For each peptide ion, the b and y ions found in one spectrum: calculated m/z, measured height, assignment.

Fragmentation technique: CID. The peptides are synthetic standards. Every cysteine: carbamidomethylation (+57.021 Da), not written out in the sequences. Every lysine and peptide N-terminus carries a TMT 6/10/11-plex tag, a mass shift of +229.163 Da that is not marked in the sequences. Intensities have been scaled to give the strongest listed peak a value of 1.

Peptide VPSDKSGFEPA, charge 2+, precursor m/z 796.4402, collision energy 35
<pre>
MZ:329.2386 | h:0.200 | assignment:b1
MZ:493.3078 | h:0.020 | assignment:b5^2
MZ:536.8238 | h:0.030 | assignment:b6^2
MZ:565.3345 | h:0.040 | assignment:b7^2
MZ:628.3503 | h:0.220 | assignment:b4
MZ:632.3246 | h:0.060 | assignment:y10^2
MZ:638.8687 | h:0.170 | assignment:b8^2
MZ:703.3900 | h:1.000 | assignment:b9^2
MZ:751.9164 | h:0.080 | assignment:b10^2
MZ:964.5301 | h:0.290 | assignment:y7
MZ:1079.5570 | h:0.010 | assignment:y8
MZ:1263.6418 | h:0.520 | assignment:y10
MZ:1276.7301 | h:0.020 | assignment:b8
MZ:1405.7727 | h:0.020 | assignment:b9
</pre>

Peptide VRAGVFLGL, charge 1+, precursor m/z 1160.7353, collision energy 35
<pre>
MZ:329.2386 | h:0.102 | assignment:b1
MZ:485.3397 | h:0.326 | assignment:b2
MZ:556.3768 | h:0.122 | assignment:b3
MZ:613.3983 | h:0.082 | assignment:b4
MZ:712.4667 | h:0.184 | assignment:b5
MZ:832.5040 | h:0.388 | assignment:y8
MZ:859.5352 | h:0.388 | assignment:b6
MZ:972.6192 | h:0.326 | assignment:b7
MZ:1029.6406 | h:1.000 | assignment:b8
</pre>

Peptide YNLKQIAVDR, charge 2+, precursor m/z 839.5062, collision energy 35
<pre>
MZ:290.1459 | h:0.040 | assignment:y2
MZ:389.2143 | h:0.050 | assignment:y3
MZ:393.2336 | h:0.050 | assignment:b1
MZ:460.2514 | h:0.070 | assignment:y4
MZ:507.2765 | h:0.050 | assignment:b2
MZ:529.8296 | h:0.020 | assignment:y7^2
MZ:553.3422 | h:0.060 | assignment:b5^2
MZ:573.3355 | h:0.080 | assignment:y5
MZ:586.3716 | h:0.070 | assignment:y8^2
MZ:609.8842 | h:0.230 | assignment:b6^2
MZ:620.3605 | h:0.040 | assignment:b3
MZ:643.3931 | h:0.080 | assignment:y9^2
MZ:645.4027 | h:0.200 | assignment:b7^2
MZ:694.9370 | h:0.150 | assignment:b8^2
MZ:701.3940 | h:0.090 | assignment:y6
MZ:752.4504 | h:0.830 | assignment:b9^2
MZ:977.6184 | h:0.090 | assignment:b4
MZ:1058.6520 | h:0.070 | assignment:y7
MZ:1105.6770 | h:0.090 | assignment:b5
MZ:1171.7361 | h:0.020 | assignment:y8
MZ:1218.7611 | h:0.110 | assignment:b6
MZ:1285.7789 | h:0.110 | assignment:y9
MZ:1289.7982 | h:0.050 | assignment:b7
MZ:1388.8666 | h:0.080 | assignment:b8
MZ:1503.8936 | h:1.000 | assignment:b9
</pre>

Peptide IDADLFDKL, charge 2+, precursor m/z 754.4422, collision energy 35
<pre>
MZ:343.2543 | h:0.090 | assignment:b1
MZ:376.2312 | h:0.040 | assignment:y4^2
MZ:458.2812 | h:0.450 | assignment:b2
MZ:489.3598 | h:1.000 | assignment:y2
MZ:490.2867 | h:0.170 | assignment:y6^2
MZ:529.3184 | h:0.070 | assignment:b3
MZ:583.3187 | h:0.030 | assignment:y8^2
MZ:604.3867 | h:0.100 | assignment:y3
MZ:644.3453 | h:0.720 | assignment:b4
MZ:688.8950 | h:0.690 | assignment:b8^2
MZ:757.4293 | h:0.040 | assignment:b5
MZ:864.5392 | h:0.520 | assignment:y5
MZ:904.4977 | h:0.090 | assignment:b6
MZ:979.5662 | h:0.080 | assignment:y6
MZ:1019.5247 | h:0.960 | assignment:b7
MZ:1050.6033 | h:0.390 | assignment:y7
MZ:1165.6302 | h:0.210 | assignment:y8
</pre>

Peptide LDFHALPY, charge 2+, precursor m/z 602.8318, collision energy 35
<pre>
MZ:279.1339 | h:0.610 | assignment:y2
MZ:371.7079 | h:0.080 | assignment:b4^2
MZ:392.2180 | h:0.050 | assignment:y3
MZ:407.2265 | h:0.300 | assignment:b5^2
MZ:458.2812 | h:0.070 | assignment:b2
MZ:463.7685 | h:0.300 | assignment:b6^2
MZ:512.2949 | h:0.070 | assignment:b7^2
MZ:742.4086 | h:0.030 | assignment:b4
MZ:747.3824 | h:0.030 | assignment:y6
MZ:813.4457 | h:0.100 | assignment:b5
MZ:926.5297 | h:1.000 | assignment:b6
</pre>

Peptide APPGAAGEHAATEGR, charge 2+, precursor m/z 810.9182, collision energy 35
<pre>
MZ:301.2073 | h:0.090 | assignment:b1
MZ:361.1830 | h:0.080 | assignment:y3
MZ:398.2601 | h:0.010 | assignment:b2
MZ:462.2307 | h:0.030 | assignment:y4
MZ:495.3128 | h:0.030 | assignment:b3
MZ:533.2678 | h:0.020 | assignment:y5
MZ:535.2547 | h:0.020 | assignment:y11^2
MZ:544.7880 | h:0.030 | assignment:b10^2
MZ:563.7654 | h:0.030 | assignment:y12^2
MZ:580.3065 | h:0.050 | assignment:b11^2
MZ:604.3049 | h:0.010 | assignment:y6
MZ:612.2918 | h:0.190 | assignment:y13^2
MZ:623.3714 | h:0.020 | assignment:b5
MZ:630.8303 | h:0.060 | assignment:b12^2
MZ:660.8182 | h:1.000 | assignment:y14^2
MZ:694.4086 | h:0.050 | assignment:b6
MZ:695.3516 | h:0.020 | assignment:b13^2
MZ:723.8624 | h:0.020 | assignment:b14^2
MZ:741.3638 | h:0.130 | assignment:y7
MZ:751.4300 | h:0.050 | assignment:b7
MZ:870.4064 | h:0.020 | assignment:y8
MZ:880.4726 | h:0.060 | assignment:b8
MZ:927.4279 | h:0.030 | assignment:y9
MZ:998.4650 | h:0.030 | assignment:y10
MZ:1017.5315 | h:0.020 | assignment:b9
MZ:1069.5021 | h:0.020 | assignment:y11
MZ:1126.5236 | h:0.050 | assignment:y12
MZ:1223.5763 | h:0.050 | assignment:y13
MZ:1260.6534 | h:0.080 | assignment:b12
MZ:1320.6292 | h:0.260 | assignment:y14
MZ:1389.6960 | h:0.030 | assignment:b13
MZ:1446.7175 | h:0.020 | assignment:b14
</pre>